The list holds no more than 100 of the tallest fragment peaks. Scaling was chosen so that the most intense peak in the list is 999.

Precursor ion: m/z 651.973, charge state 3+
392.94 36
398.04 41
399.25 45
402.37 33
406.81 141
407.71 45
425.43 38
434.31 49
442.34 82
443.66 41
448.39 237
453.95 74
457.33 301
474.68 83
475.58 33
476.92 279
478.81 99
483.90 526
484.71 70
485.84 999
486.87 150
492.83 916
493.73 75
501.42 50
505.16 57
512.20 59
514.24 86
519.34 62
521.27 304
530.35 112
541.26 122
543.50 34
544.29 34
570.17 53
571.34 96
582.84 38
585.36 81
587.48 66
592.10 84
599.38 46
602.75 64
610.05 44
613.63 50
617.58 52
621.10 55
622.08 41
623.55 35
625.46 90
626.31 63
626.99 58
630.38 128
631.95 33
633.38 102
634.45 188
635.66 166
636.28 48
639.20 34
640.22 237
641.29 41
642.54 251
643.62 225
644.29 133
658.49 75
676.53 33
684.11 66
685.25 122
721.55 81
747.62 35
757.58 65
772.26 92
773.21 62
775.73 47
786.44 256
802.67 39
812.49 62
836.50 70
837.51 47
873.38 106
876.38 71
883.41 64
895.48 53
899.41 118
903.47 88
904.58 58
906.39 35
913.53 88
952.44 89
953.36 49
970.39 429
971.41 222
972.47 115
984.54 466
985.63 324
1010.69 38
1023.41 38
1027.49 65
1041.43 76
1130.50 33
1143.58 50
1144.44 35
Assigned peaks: y4 at 570.17, y5 at 685.25, y6 at 772.26, y7 at 873.38, y8 at 970.39, y8(2+) at 485.84, y9 at 1041.43, y9(2+) at 521.27, b5 at 599.38, b7 at 812.49, b7(2+) at 406.81, b8(2+) at 457.33, b9 at 984.54, b9(2+) at 492.83, b10(2+) at 541.26, b11(2+) at 592.10, b8-H2O(2+) at 448.39, b9-H2O(2+) at 483.90, b8 or y16(2+) at 913.53, y8 isotope at 971.41, b9 isotope at 985.63
Assignment: KGHYLNVTAPTSDEM[+15.9949]M[+15.9949]K (very high)
PTMs: oxidation on M15 and oxidation on M16 | Calculated mass: 1952.8972 Da | Backbone bonds with an ion: 8 of 16 | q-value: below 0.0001 | Observed mass: 1952.897 Da | Residues whose order the peaks leave open: K1-L5, N6-V7, E14-K17

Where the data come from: The study covers Bathymodiolus thermophilus and Bathymodiolus azoricus. The protease here was trypsin. Fragment tolerance: 0.5 m/z.